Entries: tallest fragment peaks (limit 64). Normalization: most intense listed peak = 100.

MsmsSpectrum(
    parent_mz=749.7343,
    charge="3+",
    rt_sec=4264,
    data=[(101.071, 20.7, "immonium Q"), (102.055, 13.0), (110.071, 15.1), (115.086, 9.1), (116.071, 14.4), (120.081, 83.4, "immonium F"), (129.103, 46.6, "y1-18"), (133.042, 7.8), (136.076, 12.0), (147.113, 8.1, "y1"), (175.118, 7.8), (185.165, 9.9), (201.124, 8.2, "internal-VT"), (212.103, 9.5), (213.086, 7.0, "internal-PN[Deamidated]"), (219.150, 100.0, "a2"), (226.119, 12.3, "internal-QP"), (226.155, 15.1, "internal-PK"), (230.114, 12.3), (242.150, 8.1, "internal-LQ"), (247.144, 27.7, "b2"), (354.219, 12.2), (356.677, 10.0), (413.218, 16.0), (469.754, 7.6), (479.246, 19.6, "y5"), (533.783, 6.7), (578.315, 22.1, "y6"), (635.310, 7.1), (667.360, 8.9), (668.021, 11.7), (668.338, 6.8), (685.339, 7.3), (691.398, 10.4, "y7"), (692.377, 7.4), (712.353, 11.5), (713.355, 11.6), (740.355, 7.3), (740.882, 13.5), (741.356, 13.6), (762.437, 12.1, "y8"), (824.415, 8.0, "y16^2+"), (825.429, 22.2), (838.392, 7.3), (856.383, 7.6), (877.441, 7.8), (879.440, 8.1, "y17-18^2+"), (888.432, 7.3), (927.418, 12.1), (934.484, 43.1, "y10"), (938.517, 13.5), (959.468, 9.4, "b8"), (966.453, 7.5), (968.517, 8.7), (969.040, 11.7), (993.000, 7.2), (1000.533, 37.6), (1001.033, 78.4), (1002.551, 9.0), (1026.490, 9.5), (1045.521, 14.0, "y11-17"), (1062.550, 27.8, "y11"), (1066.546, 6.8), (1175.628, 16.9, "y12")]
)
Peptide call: FVPKQPN[Deamidated]M[Oxidation]ILQGDAIVTSSGK
Confidence in the match: 0.75
Other contenders: FVPKQPNM[Oxidation]ILQGDAIVTSSGK as its M+1 isotope 0.15
Deamidation and a 13C precursor both add about 1 Da.

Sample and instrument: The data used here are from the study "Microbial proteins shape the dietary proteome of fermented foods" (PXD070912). Recorded for this sample: material: tempeh; extract: SDS lysate, S-Trap tryptic peptides. Protease: trypsin. Spectra were recorded on Orbitrap Exploris 480 using HCD fragmentation.